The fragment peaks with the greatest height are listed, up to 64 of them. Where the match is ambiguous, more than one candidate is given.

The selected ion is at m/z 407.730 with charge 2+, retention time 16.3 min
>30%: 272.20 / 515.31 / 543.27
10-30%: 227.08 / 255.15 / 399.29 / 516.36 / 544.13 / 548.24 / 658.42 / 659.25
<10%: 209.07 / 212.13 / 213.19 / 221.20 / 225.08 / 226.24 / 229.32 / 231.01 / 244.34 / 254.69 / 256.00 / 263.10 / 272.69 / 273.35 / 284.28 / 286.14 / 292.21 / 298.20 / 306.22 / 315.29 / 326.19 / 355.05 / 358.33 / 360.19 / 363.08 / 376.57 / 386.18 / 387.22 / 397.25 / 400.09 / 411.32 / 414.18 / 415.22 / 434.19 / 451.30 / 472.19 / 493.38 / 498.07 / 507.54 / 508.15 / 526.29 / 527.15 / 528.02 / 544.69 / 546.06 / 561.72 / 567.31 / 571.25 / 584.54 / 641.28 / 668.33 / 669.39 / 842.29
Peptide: RSVAEPR [almost certain]
Elemental formula: C33H59N13O11
Calculated mass: 813.4457 Da
Bonds covered: 5 of 6
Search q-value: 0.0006
Neutral mass: 813.445 Da
Peak annotations:
b2-H2O: 226.24
b2-NH3: 227.08
y2-NH3: 255.15
y2: 272.20
a3: 315.29
b3-NH3: 326.19
b4-NH3: 397.25
b4: 414.18
b4 M+1: 415.22
y4: 472.19
a5: 515.31
b5-NH3: 526.29
b5: 543.27
b5 M+1: 544.13
y5: 571.25
y6-NH3: 641.28
y6: 658.42

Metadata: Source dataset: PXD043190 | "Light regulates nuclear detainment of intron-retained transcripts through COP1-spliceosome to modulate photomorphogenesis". This one is from Arabidopsis thaliana. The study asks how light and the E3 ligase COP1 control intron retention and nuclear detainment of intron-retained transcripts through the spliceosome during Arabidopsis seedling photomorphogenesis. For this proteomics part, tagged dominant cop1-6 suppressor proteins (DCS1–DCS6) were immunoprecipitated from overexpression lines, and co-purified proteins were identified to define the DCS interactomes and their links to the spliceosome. Recorded for this sample: genotype: DCS5 overexpression (YFP tag); treatment: immunoprecipitation bait DCS5 (YFP tag). The digesting enzyme was trypsin. Spectra were recorded on Orbitrap Fusion using HCD fragmentation. MS2 resolution: low (0.5 m/z tolerance).